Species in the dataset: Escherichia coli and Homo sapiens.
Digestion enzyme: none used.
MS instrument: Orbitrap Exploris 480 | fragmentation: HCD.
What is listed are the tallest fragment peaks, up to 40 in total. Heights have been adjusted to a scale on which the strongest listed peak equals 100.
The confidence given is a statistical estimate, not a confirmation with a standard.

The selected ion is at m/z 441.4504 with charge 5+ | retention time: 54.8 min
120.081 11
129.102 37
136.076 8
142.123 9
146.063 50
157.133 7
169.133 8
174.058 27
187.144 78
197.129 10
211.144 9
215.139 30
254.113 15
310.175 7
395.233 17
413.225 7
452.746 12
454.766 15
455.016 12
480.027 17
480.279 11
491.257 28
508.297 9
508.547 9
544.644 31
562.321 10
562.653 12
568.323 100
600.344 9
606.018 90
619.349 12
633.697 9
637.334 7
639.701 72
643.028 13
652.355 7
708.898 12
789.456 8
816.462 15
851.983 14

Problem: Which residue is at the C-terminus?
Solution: Residue: alanine (A).

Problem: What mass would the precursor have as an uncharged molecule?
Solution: The expression (m/z − 1.00728) × 5 evaluates to 2202.216 Da.

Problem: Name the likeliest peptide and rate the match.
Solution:
- (+42.01)-MLTLASKLKRDDGLKGSRTA - 99%

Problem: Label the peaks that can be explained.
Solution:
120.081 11 ?
129.102 37 ?
136.076 8 ?
142.123 9 ?
146.063 50 a1
157.133 7 ?
169.133 8 ?
174.058 27 b1
187.144 78 int LT-28
197.129 10 int LT-18
211.144 9 ?
215.139 30 int LT
254.113 15 ?
310.175 7 ?
395.233 17 y8^2+
413.225 7 ?
452.746 12 y9^2+
454.766 15 ?
455.016 12 ?
480.027 17 ?
480.279 11 ?
491.257 28 y5
508.297 9 ?
508.547 9 ?
544.644 31 y15^3+
562.321 10 ?
562.653 12 ?
568.323 100 y16^3+
600.344 9 ?
606.018 90 y17^3+
619.349 12 y6
633.697 9 ?
637.334 7 ?
639.701 72 y18^3+
643.028 13 ?
652.355 7 y12^2+
708.898 12 y13^2+
789.456 8 y8
816.462 15 y15^2+
851.983 14 y16^2+

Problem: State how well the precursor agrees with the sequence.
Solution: Compared with the calculated m/z (441.4504), the error amounts to +0.1 ppm.

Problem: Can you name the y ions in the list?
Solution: y5, y6, y8, y9, y12, y13, y15, y16, y17 and y18.

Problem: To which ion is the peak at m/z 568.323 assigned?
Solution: m/z 568.323 corresponds to y16^3+, i.e. the last 16 residues (ASKLKRDDGLKGSRTA), charge 3+.

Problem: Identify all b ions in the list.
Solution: b1.